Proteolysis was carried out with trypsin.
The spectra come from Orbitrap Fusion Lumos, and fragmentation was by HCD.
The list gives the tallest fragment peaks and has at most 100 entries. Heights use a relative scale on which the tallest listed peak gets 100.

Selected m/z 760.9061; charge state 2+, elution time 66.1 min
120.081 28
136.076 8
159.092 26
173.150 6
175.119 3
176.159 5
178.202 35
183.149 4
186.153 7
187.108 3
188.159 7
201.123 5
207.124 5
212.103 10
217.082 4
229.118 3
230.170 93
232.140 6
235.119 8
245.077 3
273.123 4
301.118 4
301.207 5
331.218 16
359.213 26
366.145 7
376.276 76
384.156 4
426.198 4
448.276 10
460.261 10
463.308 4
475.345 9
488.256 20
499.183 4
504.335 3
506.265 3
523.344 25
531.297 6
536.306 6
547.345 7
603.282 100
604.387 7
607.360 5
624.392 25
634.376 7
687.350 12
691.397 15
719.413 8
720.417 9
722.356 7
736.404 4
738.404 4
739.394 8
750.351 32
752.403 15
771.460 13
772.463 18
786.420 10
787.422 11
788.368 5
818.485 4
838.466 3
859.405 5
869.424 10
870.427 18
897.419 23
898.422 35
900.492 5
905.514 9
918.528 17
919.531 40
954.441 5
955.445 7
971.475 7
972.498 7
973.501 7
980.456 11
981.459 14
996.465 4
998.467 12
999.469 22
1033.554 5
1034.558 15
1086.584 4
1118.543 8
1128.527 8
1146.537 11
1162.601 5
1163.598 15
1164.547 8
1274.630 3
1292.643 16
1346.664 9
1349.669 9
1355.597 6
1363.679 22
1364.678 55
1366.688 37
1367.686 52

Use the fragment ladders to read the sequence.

At charge 2+, a precursor m/z of 760.9061 gives a neutral mass of 1519.798 Da.

From the C-terminus, the y series, with water plus one proton (19.018) as its origin:
y1 376.276: +357.258 = K(+229.16)
y2 523.344: +147.068 = F
y3 624.392: +101.048 = T
y4 771.460: +147.068 = F
y5 918.528: +147.068 = F
y6 1033.554: +115.026 = D
y7 1162.601: +129.047 = E
Between the last y ion and the whole peptide (MH+): 358.20 = E with the terminal +229.16

b ladder from the N-terminus, baseline proton = 1.007:
b1 359.213: +358.206 = E with the terminal +229.16
b2 488.256: +129.043 = E
b3 603.282: +115.026 = D
b4 750.351: +147.069 = F
b5 897.419: +147.068 = F
b6 998.467: +101.048 = T
From the end of the b ladder to the whole peptide (MH+, less water): 504.33 = a gap that may be F + K(+229.16) (this step gives no order)

This spectrum was matched to (tmt)-EEDFFTFK(tmt), which has a computed mass of 1519.796 Da.

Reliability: secure
Identified fragments:
m/z 376.276: y1
m/z 523.344: y2
m/z 624.392: y3
m/z 771.460: y4
m/z 918.528: y5
m/z 1033.554: y6
m/z 1162.601: y7
m/z 359.213: b1
m/z 488.256: b2
m/z 603.282: b3
m/z 750.351: b4
m/z 897.419: b5
m/z 998.467: b6
m/z 607.360: y3-NH3
m/z 980.456: b6-H2O
m/z 331.218: a1
m/z 460.261: a2
m/z 722.356: a4
m/z 869.424: a5
m/z 120.081: immonium F
m/z 230.170: intact tag